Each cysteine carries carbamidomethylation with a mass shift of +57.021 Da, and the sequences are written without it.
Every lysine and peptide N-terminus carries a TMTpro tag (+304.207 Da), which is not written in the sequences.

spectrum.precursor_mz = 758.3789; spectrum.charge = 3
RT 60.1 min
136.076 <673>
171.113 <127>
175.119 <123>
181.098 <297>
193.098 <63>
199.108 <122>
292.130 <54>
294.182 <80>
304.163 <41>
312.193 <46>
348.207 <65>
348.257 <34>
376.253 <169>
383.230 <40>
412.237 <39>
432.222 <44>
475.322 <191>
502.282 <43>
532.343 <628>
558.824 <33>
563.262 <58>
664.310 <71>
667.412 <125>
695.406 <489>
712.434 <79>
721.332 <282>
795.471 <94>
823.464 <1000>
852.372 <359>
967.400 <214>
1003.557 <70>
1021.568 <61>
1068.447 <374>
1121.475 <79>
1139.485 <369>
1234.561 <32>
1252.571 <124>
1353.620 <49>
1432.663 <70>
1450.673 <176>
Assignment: AVGYQPTLATDMGTMQER
Confidence: high, 99%
Alternative assignments: none
Elemental formula: C90[13C]7H158N24[15N]2O32S2
Monoisotopic mass: 2272.1152 Da
Error: -0.2 ppm
Share of listed intensity explained: 95%
Source protein: ATP synthase F(1) complex catalytic subunit beta, mitochondrial (Atp5f1b, P56480)
Position in protein: 328-345
Taxon: Mus musculus
Peak assignments:
m/z 136.076: Imm-Y
m/z 171.113: int(PT-28)
m/z 175.119: y1
m/z 181.098: int(PT-18)
m/z 199.108: int(PT)
m/z 292.130: int(YQ)
m/z 294.182: int(PTL-18)
m/z 304.163: y2
m/z 312.193: int(PTL)
m/z 348.257: a1
m/z 376.253: b1
m/z 383.230: int(PTLA)
m/z 432.222: y3
m/z 475.322: b2
m/z 532.343: b3
m/z 563.262: y4
m/z 664.310: y5
m/z 667.412: a4
m/z 695.406: b4
m/z 721.332: y6
m/z 795.471: a5
m/z 823.464: b5
m/z 852.372: y7
m/z 967.400: y8
m/z 1003.557: b7-18
m/z 1021.568: b7
m/z 1068.447: y9
m/z 1121.475: y10-18
m/z 1139.485: y10
m/z 1234.561: y11-18
m/z 1252.571: y11
m/z 1353.620: y12
m/z 1432.663: y13-18
m/z 1450.673: y13

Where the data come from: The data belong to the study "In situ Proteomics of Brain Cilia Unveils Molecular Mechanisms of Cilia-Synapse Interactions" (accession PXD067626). Sample species: Mus musculus. The sample: extract: streptavidin-enriched biotinylated proteins; fraction: fraction 5. Digestion was done with trypsin. Fragmented by HCD.